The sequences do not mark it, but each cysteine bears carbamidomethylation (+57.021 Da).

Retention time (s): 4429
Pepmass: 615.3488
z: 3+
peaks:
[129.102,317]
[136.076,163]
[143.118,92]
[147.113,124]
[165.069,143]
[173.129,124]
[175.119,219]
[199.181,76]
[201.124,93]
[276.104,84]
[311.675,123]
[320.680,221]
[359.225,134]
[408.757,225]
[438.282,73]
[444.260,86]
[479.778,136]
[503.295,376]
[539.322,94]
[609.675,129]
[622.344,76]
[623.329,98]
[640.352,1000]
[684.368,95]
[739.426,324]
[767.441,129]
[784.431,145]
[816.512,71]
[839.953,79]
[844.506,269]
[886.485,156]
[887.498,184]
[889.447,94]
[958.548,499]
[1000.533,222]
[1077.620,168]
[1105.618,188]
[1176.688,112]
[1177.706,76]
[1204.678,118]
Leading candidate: APIRPD[Dehydrated]IVNFVHTNLR (very low)
Measured neutral mass: 1843.025 Da
Ions assigned: 175.119 [y1 +R], 503.295 [y4 +TNL], 640.352 [y5 +H], 320.680 [y5++], 739.426 [y6 +V], 886.485 [y7 +F], 1000.533 [y8 +N], 438.282 [b4], 844.506 [b8], 958.548 [b9 +N], 479.778 [b9++], 1105.618 [b10 +F], 1204.678 [b11 +V], 622.344 [y5-H2O], 623.329 [y5-NH3], 311.675 [y5-H2O++], 816.512 [a8], 1077.620 [a10], 1176.688 [a11], 609.675 [precursor-NH3+++]

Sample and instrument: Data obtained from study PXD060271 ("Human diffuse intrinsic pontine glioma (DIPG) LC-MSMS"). Organism of origin: Homo sapiens. The sample: material: cells; extract: anti-Flag immunoprecipitation. Protein digestion was performed with trypsin. The peptide ions were fragmented by HCD; the mass spectrometer was Q Exactive HF.